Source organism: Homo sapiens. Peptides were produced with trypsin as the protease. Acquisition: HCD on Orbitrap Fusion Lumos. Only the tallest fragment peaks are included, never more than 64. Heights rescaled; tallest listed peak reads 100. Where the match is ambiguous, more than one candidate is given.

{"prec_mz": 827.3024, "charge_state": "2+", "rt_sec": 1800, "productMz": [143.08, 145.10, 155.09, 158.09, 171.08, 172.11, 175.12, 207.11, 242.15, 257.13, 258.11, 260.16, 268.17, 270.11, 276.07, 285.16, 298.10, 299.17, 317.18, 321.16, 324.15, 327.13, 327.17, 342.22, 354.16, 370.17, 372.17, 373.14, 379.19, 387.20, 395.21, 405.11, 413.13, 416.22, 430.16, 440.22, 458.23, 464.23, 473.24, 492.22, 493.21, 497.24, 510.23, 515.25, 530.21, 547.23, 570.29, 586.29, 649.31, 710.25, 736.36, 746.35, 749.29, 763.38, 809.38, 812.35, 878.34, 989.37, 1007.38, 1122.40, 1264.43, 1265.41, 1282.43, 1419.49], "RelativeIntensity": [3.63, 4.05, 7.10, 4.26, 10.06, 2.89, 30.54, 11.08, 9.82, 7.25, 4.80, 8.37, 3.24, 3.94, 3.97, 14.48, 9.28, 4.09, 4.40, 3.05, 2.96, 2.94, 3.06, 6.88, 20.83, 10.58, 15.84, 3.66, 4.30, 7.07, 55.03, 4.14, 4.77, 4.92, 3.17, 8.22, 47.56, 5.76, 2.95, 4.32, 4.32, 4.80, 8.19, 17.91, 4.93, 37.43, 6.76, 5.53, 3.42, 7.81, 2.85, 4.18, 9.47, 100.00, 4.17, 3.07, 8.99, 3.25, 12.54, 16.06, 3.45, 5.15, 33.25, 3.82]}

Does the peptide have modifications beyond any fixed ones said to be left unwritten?
Yes, list carbamidomethylation on C4 and carbamidomethylation on C10.

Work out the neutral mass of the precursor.
1652.590 Da, where the mass equals 2 times (m/z − 1.00728).

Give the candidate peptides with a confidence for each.
SFHC[Carbamidomethyl]DEESDC[Carbamidomethyl]PDR, confident

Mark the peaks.
y1-17 at 158.09, y1 at 175.12, a2 at 207.11, b3-18 at 354.16, y3-17 at 370.17, b3 at 372.17, y3 at 387.20, internal C[Carbamidomethyl]DE at 405.11, internal HC[Carbamidomethyl]D at 413.13, y4-17 at 530.21, y4 at 547.23, y11^2 at 710.25, y6 at 749.29, y7 at 878.34, y8-18 at 989.37, y8 at 1007.38, y9 at 1122.40, y10-18 at 1264.43, y10-17 at 1265.41, y10 at 1282.43, y11 at 1419.49